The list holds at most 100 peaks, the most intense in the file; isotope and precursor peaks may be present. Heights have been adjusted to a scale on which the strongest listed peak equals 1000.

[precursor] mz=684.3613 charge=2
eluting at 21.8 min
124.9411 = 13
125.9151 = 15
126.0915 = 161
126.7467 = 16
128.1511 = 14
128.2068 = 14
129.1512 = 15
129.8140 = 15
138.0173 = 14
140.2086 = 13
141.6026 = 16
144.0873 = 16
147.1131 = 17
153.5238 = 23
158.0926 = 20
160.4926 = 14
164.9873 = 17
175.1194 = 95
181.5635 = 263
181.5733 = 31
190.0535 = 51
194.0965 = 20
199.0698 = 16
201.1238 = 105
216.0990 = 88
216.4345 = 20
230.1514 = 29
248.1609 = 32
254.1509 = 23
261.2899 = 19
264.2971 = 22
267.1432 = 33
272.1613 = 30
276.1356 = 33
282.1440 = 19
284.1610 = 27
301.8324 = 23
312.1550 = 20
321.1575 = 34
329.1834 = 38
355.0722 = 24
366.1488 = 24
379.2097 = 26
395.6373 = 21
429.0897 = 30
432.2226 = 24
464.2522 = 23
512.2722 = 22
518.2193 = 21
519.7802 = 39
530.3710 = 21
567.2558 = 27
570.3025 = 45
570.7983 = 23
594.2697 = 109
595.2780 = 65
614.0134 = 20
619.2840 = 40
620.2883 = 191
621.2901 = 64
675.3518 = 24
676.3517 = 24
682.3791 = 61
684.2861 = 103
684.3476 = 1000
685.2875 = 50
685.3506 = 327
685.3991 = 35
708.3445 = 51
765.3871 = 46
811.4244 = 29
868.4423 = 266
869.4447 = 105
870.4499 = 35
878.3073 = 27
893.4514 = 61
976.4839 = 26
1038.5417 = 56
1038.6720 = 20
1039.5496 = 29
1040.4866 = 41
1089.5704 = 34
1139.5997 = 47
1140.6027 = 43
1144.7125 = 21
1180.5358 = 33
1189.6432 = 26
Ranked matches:
- EVTK(+42.01)GEK(+42.01)TYTK (0.90)
Mods: acetylation on K4 and acetylation on K7
Monoisotopic mass: 1366.6980 Da
Error: +7.3 ppm
Matched intensity: 24%
Cleavages seen: 8 of 10
Protein: Small ribosomal subunit protein eS6A (RPS6A, P0CX37)
Position in protein: 161-171
Precursor neutral mass: 1366.708 Da
Stretches of unproven order: E1-V2, T8-Y9
Peak assignments: 147.11 y1 +K, 248.16 y2 +T, 512.27 y4 +TY, 682.38 y5 +K(+42.01), 811.42 y6 +E, 868.44 y7 +G, 1038.54 y8 +K(+42.01), 519.78 y8²⁺, 1139.60 y9 +T, 570.30 y9²⁺, 230.15 y2-H2O, 312.16 b3-H2O, 201.12 a2, 675.35 prec-H2O²⁺, 329.18 internal-TK(+42.01)G, 126.09 Imm-K(ac)-NH3, 869.44 y7+i, 870.45 y7+2i, 1039.55 y8+i, 1140.60 y9+i

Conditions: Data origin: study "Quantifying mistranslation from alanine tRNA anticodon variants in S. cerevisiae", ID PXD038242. Species: Saccharomyces cerevisiae. Sample conditions: material: cells; medium: medium lacking leucine and uracil. Peptides were produced with trypsin as the protease. The measurements used Orbitrap Eclipse as the mass spectrometer and HCD for fragmentation.